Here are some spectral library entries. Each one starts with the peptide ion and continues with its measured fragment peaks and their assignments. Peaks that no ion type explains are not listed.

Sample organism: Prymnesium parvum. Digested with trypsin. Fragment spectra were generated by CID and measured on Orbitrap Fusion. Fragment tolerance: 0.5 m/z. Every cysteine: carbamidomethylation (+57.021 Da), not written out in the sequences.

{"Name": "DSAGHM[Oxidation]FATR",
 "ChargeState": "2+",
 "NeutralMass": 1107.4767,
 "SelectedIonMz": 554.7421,
 "mass_to_charge": [185.11, 276.17, 347.20, 389.69, 418.18, 440.19, 453.73, 468.18, 494.23, 497.25, 545.76, 615.24, 641.31, 778.38, 835.40, 836.36, 934.44],
 "intensity": [6, 14, 7, 12, 22, 8, 29, 15, 17, 26, 100, 11, 18, 9, 24, 8, 6],
 "assignment": ["b2-H2O", "y2", "y3", "y6^2+", "y7^2+", "a5", "y8^2+", "b5", "y4", "y9^2+", "precursor-H2O^2+", "b6", "y5", "y6", "y7", "y7 M+1", "b9"]}
Conf.: 99%

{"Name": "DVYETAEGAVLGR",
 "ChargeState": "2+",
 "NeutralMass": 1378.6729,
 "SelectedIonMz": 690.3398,
 "mass_to_charge": [215.16, 232.23, 345.27, 378.15, 444.36, 507.24, 515.33, 572.40, 608.25, 661.32, 679.33, 681.83, 701.43, 772.45, 808.37, 873.49, 936.43, 1035.51, 1131.62, 1148.62],
 "intensity": [11, 76, 98, 13, 100, 25, 31, 90, 22, 22, 32, 94, 54, 28, 38, 39, 37, 40, 9, 22],
 "assignment": ["b2", "y2", "y3", "b3", "y4", "b4", "y5", "y6", "b5", "b6-H2O", "b6", "precursor-H2O^2+", "y7", "y8", "b7", "y9", "b9", "b10", "b11-NH3", "b11"]}
Conf.: 99%

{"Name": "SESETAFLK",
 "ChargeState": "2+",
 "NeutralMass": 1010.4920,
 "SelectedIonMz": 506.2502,
 "mass_to_charge": [189.12, 217.03, 260.18, 304.17, 398.22, 407.20, 408.30, 415.21, 433.09, 478.41, 479.36, 497.29, 579.37, 580.25, 587.33, 708.42, 709.47, 795.50, 796.47, 847.39, 865.45, 866.39],
 "intensity": [19, 55, 3, 5, 2, 5, 1, 4, 4, 5, 1, 67, 10, 2, 3, 8, 3, 100, 49, 2, 4, 1],
 "assignment": ["a2", "b2", "y2", "b3", "y7^2+", "y3", "y3 M+1", "b4-H2O", "b4", "y4", "y4 M+1", "precursor-H2O^2+", "y5", "y5 M+1", "b6-H2O", "y6", "y6 M+1", "y7", "y7 M+1", "b8-H2O", "b8", "b8 M+1"]}
Conf.: 99%

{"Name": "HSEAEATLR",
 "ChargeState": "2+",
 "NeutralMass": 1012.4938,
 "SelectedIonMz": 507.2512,
 "mass_to_charge": [175.21, 225.10, 354.19, 425.26, 443.18, 460.31, 461.32, 498.27, 660.33, 789.39, 876.44],
 "intensity": [3, 15, 5, 4, 16, 7, 3, 100, 5, 20, 20],
 "assignment": ["y1", "b2", "b3", "b4", "y4-NH3", "y4", "y4 M+1", "precursor-H2O^2+", "y6", "y7", "y8"]}
Conf.: 99%